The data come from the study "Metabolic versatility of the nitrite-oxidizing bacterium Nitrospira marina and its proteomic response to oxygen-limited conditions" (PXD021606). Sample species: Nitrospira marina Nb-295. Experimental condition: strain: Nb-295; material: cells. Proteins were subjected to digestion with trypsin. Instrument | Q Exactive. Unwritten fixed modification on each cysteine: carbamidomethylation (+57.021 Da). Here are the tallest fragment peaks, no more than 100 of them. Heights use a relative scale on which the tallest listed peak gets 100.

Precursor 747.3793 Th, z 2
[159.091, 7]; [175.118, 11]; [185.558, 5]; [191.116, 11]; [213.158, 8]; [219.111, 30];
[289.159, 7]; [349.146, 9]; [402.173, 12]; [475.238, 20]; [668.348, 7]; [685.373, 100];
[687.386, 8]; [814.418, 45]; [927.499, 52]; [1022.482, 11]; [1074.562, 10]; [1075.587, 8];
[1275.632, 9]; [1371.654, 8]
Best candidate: FANSFLEPIWNR
Certainty: confident
Lower-ranked matches: none
Modifications: none; Formula: C71H100N18O18; Intensity explained: 87%; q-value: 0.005; Protein match: Glucose-6-phosphate 1-dehydrogenase (zwf, A0ABM8SAB6); Precursor neutral mass: 1492.744 Da; Order not fixed by the main ion series: F1-A2, N3-S4, P8-I9
Marked peaks:
- 159.091: imm(W)
- 175.118: y1
- 191.116: a2
- 219.111: b2
- 289.159: y2
- 349.146: int NSF
- 402.173: b4-18
- 475.238: y3
- 668.348: y5-17
- 685.373: y5
- 814.418: y6
- 927.499: y7
- 1074.562: y8
- 1275.632: y10